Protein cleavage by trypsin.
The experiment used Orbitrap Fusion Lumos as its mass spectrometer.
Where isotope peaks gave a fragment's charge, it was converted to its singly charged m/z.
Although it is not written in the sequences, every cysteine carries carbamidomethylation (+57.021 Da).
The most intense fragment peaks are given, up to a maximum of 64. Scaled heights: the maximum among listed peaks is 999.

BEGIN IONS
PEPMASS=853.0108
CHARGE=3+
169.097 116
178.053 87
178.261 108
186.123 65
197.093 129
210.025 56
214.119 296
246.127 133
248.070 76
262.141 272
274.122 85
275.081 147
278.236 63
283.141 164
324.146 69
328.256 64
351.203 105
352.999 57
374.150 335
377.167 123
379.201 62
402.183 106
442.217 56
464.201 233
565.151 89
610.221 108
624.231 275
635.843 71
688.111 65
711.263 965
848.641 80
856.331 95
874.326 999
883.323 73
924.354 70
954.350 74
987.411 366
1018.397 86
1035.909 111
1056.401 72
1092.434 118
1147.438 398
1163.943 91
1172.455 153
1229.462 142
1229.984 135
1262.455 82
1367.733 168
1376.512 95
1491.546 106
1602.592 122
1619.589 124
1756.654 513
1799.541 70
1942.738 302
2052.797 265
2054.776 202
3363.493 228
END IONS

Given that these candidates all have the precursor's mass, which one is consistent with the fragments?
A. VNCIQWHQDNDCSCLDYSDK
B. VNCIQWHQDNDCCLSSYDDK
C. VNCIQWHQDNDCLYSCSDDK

C.

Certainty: near certain, 99%
Peak assignments:
  186.123 a2
  197.093 b2-NH3
  214.119 b2
  246.127 CI-CO internal
  248.070 SC internal
  262.141 y2
  274.122 CI internal
  275.081 NC internal
  324.146 WH internal
  374.150 b3
  377.167 y3
  402.183 CIQ internal
  464.201 y4
  624.231 y5
  711.263 y6
  874.326 y7
  987.411 y8
  1035.909 y16 2+
  1092.434 y17 2+
  1147.438 y9
  1163.943 y18-NH3 2+
  1172.455 y18 2+
  1229.462 y19 2+
  1262.455 y10
  1376.512 y11
  1491.546 y12
  1602.592 y13-NH3
  1619.589 y13
  1756.654 y14
  1942.738 y15
  2052.797 y16-H2O